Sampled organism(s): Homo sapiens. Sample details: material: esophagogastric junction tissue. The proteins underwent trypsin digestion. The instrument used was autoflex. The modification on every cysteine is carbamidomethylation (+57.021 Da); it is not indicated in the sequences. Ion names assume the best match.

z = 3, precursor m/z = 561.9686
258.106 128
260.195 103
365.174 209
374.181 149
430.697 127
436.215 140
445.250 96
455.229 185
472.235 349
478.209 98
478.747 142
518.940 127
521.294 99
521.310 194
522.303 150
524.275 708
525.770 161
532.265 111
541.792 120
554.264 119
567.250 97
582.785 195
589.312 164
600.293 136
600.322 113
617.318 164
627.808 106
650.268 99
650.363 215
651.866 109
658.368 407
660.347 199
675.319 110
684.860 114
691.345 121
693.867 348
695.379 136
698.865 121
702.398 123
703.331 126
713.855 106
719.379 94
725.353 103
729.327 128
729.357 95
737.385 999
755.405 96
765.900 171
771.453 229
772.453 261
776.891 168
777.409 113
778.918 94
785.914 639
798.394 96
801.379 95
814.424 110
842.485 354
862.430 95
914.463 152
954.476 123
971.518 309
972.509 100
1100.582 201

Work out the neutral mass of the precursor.
A neutral mass of 1682.884 Da follows from (m/z − 1.00728) × 3.

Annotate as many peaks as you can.
y2 at 260.195; y4 at 521.310; y5 at 658.368; y6 at 771.453; y7 at 842.485; y8 at 971.518; y11^2 at 650.363; y12^2 at 693.867; y13^2 at 737.385; y14^2 at 785.914; y14^3 at 524.275; y9-NH3^2 at 541.792; y12-H2O^2 at 684.860; y14-NH3^2 at 777.409; b7-H2O at 695.379; internal PSSTVQ at 600.293

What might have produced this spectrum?
IPSSTVQEALHNFLK
Estimated probability: 0.99